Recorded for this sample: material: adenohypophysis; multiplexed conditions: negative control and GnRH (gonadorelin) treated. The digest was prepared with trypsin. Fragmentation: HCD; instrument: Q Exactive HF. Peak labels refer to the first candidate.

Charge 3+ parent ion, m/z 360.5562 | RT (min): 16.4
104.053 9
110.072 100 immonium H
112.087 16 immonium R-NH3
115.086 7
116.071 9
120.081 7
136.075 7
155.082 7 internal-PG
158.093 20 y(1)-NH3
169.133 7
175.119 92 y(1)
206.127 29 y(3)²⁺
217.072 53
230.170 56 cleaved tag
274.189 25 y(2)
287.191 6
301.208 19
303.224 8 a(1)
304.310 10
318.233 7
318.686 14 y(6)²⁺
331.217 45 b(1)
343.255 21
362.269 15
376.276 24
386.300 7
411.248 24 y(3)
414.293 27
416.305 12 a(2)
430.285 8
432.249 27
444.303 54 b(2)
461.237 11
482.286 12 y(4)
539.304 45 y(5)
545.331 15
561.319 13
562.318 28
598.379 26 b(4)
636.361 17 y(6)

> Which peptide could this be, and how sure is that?
[TMT6plex]-TLPGAHVR
Match confidence: 99%

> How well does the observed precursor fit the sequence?
From the calculated m/z, 360.5556, an error of +1.6 ppm follows.

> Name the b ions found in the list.
b1, b2 and b4.

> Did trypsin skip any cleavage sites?
The peptide contains none.

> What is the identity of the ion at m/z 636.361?
At m/z 636.361 the ion is y(6), which denotes the last 6 residues (PGAHVR), charge 1+.